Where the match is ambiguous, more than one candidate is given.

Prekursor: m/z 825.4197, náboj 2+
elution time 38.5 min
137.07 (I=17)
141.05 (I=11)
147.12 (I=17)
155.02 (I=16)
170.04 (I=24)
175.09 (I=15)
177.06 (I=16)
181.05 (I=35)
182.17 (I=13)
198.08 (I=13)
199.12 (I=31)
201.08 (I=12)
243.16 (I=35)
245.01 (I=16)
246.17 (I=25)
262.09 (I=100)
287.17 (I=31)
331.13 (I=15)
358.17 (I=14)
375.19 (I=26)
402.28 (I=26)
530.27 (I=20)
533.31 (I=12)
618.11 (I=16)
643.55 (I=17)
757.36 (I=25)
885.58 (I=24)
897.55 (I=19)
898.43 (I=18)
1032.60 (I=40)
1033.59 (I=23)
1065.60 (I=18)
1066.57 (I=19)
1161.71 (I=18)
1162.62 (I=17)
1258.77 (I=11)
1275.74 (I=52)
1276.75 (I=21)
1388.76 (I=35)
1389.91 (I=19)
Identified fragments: 147.12 -> y1+ +K | 246.17 -> y2+ +V | 402.28 -> y4+ +GV | 530.27 -> y5+ +Q | 643.55 -> y6+ +L | 757.36 -> y7+ +N | 885.58 -> y8+ +Q | 1032.60 -> y9+ +F | 1161.71 -> y10+ +E | 1275.74 -> y11+ +N | 1388.76 -> y12+ +I | 262.09 -> b2+ +NM[+15.9949] | 375.19 -> b3+ +I | 245.01 -> b2-NH3+ | 358.17 -> b3-NH3+ | 1033.59 -> y9+ isotope | 1276.75 -> y11+ isotope | 1389.91 -> y12+ isotope
First choice: NM[+15.9949]INEFQNLQGVVK (99%)
Modifications: oxidation on M2
Precursor mass error: +0.3 ppm
Share of listed intensity explained: 55%
Protein match: DNA integrity scanning protein DisA (disA, B8I5Q6)
Protein positions: 309-322
Order not fixed by the main ion series: N1-M2, G11-V12

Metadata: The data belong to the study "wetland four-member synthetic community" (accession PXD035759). Sample details: organism: Ruminiclostridium cellulolyticum + Desulfovibrio vulgaris + Methanospirillum hungatei + Methanosaeta concilii; strain: H10 + Hildenborough + JF-1 + GP6; material: cells (quad-culture cell pellet); medium: modified VM medium with 10 g/L cellulose. The enzyme used for digestion was trypsin. For these measurements the instrument was LTQ Orbitrap Elite and fragmentation was done by HCD. Low-resolution MS/MS; allow 0.5 m/z on fragment masses.